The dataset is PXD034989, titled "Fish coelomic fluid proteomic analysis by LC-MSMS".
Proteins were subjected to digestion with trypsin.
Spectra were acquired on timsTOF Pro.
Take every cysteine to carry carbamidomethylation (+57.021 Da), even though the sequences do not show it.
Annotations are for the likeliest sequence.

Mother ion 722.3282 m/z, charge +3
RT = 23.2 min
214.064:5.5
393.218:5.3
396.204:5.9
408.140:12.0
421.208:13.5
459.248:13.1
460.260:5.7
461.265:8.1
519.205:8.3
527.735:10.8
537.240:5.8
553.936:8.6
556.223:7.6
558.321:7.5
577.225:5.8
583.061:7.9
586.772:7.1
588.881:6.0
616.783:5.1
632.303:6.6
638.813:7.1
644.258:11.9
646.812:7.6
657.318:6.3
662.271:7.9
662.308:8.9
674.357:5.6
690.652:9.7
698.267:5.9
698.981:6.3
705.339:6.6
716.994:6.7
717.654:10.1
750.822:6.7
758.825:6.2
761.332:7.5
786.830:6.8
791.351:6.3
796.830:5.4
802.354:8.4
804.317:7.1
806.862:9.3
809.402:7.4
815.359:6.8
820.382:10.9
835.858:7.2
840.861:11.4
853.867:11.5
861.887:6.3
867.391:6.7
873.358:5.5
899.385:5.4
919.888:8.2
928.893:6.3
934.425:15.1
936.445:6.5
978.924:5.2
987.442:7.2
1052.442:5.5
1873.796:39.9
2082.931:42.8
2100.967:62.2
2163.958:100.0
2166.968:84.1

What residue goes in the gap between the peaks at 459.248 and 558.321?
The observed gap, 99.073, agrees with the residue mass of valine (V), 99.068.

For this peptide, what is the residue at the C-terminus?
Lysine (K).

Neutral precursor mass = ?
(m/z − 1.00728) × 3 = 2163.963 Da.

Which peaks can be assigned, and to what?
y4 459.248
y5 +V 558.321
y7 +M[Oxidation]D 820.382
y8 +N 934.425
y10^2 +TH 586.772
y13^2 +CPS 758.825
y14^2 +I 815.359
y16 +ED 1873.796
b3 +KYE 421.208
b13^2 804.317
b14^2 +V 853.867
y9-NH3^2 527.735
y14-NH3^2 806.862
y16-NH3^2 928.893
b4-NH3 519.205
b5-NH3 632.303
b6-H2O 791.351
a3 393.218
internal YED 408.140
internal PSTHN 537.240

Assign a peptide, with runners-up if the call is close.
KYEDICPSTHNM[Oxidation]DVPNTK, probability 99%

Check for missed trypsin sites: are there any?
The sequence shows 1: after K1.

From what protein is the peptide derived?
Eukaryotic translation initiation factor 5A (LOC113066161, A0A6P6MAV8, Carassius auratus), residues 69 to 86 (other genes whose proteins hold it: 5).

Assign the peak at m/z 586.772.
The ion y10^2 gives the peak at m/z 586.772; it corresponds to the last 10 residues (THNMDVPNTK), charge 2+.

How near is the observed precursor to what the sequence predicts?
The mass error is +2.9 ppm, as the calculated m/z is 722.3261.